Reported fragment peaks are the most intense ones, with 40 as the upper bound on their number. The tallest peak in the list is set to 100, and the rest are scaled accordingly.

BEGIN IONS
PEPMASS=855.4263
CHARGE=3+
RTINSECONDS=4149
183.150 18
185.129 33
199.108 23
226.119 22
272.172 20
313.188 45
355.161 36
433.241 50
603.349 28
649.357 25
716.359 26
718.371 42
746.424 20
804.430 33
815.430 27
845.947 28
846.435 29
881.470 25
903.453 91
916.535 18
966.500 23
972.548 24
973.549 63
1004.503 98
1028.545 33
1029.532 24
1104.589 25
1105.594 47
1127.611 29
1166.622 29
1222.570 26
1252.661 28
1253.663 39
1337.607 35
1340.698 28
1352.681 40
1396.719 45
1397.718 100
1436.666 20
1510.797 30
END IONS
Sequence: AIQPQETLFVVDSMTGQDAVNTAK picked at isotope +1
Est. probability: 0.90
PTMs: none | Calculated mass: 2562.2636 Da | Share of listed intensity explained: 47% | Cleavages seen: 13 of 23 | Precursor neutral mass: 2563.257 Da (M+1 peak) | Order taken from the database: A1-I2, P4-L8, S13-M14, A19-V20, N21-K24
Peak annotations: 185.129 -> b2+; 226.119 -> QP internal; 313.188 -> b3+; 355.161 -> PQE internal; 433.241 -> y4+; 603.349 -> y6+; 716.359 -> PQETLF internal; 718.371 -> y7+; 846.435 -> y8+; 881.470 -> b8+; 903.453 -> y9+; 1004.503 -> y10+; 1028.545 -> b9+; 1127.611 -> b10+; 1222.570 -> y12+; 1337.607 -> y13+; 1436.666 -> y14+

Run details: The sample originates from Maribacter sp. MAR_2009_72. Cleavage enzyme: trypsin. MS instrument: Q Exactive HF | fragmentation: HCD.